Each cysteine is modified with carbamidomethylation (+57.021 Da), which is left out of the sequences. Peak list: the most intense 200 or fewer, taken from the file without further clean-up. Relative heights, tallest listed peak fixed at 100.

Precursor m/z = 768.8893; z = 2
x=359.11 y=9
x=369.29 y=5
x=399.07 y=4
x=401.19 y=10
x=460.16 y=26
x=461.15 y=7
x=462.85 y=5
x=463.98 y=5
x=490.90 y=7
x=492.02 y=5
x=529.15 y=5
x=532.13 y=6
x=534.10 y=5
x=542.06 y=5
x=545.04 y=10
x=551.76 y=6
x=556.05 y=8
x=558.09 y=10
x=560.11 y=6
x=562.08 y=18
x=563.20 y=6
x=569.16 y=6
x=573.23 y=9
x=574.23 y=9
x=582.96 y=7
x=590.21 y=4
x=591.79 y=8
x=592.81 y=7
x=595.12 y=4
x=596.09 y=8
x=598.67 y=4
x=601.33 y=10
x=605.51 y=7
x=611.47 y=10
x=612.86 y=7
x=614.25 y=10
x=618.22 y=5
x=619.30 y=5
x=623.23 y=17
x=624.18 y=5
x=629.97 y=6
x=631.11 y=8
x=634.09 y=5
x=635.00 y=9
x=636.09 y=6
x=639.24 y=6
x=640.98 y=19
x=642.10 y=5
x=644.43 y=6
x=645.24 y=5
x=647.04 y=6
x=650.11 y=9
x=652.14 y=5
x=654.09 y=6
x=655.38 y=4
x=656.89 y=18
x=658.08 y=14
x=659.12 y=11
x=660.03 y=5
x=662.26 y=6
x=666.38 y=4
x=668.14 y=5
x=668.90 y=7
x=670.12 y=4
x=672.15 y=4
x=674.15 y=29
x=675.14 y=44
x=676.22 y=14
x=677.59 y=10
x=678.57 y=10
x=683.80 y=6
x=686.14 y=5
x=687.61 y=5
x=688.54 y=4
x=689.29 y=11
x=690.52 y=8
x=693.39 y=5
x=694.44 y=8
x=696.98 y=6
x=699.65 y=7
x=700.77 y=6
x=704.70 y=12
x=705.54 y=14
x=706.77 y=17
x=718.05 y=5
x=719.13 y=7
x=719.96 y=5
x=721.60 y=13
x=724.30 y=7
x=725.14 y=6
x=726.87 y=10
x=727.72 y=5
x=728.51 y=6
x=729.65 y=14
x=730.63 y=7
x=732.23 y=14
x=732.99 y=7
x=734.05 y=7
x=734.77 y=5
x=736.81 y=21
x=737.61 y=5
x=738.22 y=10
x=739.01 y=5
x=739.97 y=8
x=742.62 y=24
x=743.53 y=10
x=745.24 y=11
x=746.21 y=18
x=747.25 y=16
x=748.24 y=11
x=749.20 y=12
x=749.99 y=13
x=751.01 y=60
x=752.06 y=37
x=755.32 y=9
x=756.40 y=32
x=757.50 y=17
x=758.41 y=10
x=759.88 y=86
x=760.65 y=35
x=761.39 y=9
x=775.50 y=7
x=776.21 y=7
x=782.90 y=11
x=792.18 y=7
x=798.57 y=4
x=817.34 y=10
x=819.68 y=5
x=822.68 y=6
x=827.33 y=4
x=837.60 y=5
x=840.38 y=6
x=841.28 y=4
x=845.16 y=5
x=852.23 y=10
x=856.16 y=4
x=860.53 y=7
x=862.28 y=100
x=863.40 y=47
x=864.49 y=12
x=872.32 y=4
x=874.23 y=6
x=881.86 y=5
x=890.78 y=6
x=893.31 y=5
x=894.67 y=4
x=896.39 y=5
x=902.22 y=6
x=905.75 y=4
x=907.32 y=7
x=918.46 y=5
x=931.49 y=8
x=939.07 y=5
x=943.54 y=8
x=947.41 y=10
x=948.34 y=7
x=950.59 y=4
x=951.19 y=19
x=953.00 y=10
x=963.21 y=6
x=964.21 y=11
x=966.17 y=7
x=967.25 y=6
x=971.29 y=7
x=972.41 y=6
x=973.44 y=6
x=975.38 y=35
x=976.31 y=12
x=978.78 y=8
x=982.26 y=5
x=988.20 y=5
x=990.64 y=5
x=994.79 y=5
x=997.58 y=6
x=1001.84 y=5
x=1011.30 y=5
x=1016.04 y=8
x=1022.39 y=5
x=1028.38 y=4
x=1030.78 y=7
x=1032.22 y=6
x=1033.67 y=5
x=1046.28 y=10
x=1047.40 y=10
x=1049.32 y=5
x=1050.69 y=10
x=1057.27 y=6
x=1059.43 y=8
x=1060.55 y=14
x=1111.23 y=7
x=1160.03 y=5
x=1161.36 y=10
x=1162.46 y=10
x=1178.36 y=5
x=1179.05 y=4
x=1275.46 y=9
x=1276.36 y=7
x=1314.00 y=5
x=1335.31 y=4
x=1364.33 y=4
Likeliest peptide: M(+15.99)NNDAISTTITAIR
Estimated probability: 99%
Elemental formula: C62H109N19O24S
Mass error: +1.7 ppm
Share of listed intensity explained: 26%
Bond coverage: 7 of 13
Protein's organism: Ceratopteris richardii
Order not fixed by the main ion series: M1-N2, N3-A5, S7-T8, A12-R14
Fragment ions:
- y3, 359.11
- y4, 460.16
- y4 M+1, 461.15
- a5, 534.10
- b5-NH3, 545.04
- b5, 562.08
- b5 M+1, 563.20
- y5, 573.23
- y6, 674.15
- b6, 675.14
- b6 M+1, 676.22
- b7-NH3, 745.24
- prec-H2O²⁺, 759.88
- y8, 862.28
- y8 M+1, 863.40
- b9, 964.21
- y9, 975.38
- y9 M+1, 976.31
- b11-NH3 or y11, 1161.36
- b11, 1178.36
- y12, 1275.46
- y12 M+1, 1276.36

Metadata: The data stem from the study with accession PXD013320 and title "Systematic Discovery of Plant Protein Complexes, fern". Sample organism: Ceratopteris richardii. Conditions of this sample: run type: fraction series; material: frond extract; extract: native extract, size exclusion chromatography. Protein cleavage by trypsin. Note that the instrument was Orbitrap Fusion. Fragments were measured at unit resolution, so match them within 0.5 m/z.